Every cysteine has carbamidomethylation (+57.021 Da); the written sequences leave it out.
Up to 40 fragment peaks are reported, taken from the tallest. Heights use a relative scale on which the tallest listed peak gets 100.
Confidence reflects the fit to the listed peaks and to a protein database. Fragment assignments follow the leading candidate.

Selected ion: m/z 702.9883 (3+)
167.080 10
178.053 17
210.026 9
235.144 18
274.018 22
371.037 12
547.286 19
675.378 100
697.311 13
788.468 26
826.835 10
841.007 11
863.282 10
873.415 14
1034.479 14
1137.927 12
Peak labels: nothing assigned
Shortlist: no reliable match

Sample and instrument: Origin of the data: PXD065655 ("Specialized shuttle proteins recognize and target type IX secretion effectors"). The sample was obtained from Flavobacterium johnsoniae. The proteins were cleaved with trypsin. Spectra from Q Exactive Plus. Fragments with a clear isotope pattern were recalculated as singly charged ions.